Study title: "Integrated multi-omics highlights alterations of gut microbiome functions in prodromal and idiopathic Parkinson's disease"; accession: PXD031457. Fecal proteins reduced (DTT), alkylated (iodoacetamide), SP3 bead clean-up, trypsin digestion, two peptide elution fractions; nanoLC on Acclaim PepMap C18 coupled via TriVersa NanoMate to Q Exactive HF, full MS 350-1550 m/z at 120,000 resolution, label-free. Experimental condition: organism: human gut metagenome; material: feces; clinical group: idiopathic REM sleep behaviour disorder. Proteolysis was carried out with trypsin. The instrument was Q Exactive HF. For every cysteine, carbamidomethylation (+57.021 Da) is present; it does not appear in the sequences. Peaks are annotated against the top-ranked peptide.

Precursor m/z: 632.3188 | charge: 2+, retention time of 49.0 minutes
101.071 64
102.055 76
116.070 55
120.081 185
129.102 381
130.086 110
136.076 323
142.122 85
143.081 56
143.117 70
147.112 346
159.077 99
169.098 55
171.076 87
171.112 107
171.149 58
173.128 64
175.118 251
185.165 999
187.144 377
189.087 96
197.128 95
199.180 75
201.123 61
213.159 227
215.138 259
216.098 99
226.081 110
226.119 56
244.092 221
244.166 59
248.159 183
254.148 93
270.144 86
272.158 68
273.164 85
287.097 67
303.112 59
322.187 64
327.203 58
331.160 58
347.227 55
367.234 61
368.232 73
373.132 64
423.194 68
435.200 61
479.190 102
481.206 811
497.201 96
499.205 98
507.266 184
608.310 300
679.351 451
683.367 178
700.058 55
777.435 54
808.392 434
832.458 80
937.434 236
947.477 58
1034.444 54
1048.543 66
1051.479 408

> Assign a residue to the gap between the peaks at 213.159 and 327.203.
The spacing of 114.044 matches asparagine (N), whose residue mass is 114.043.

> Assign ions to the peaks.
101.071 → Imm-Q
102.055 → Imm-E
120.081 → Imm-F
175.118 → y1
185.165 → a2
213.159 → b2
322.187 → y2
327.203 → b3
373.132 → internal NEE
507.266 → y4
608.310 → y5
679.351 → y6
808.392 → y7
937.434 → y8
1034.444 → y9-NH3
1051.479 → y9

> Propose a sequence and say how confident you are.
{"LVNEEATGQFR": "99%"}

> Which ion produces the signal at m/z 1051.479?
Peak at m/z 1051.479, assigned y9: the last 9 residues (NEEATGQFR), charge 1+.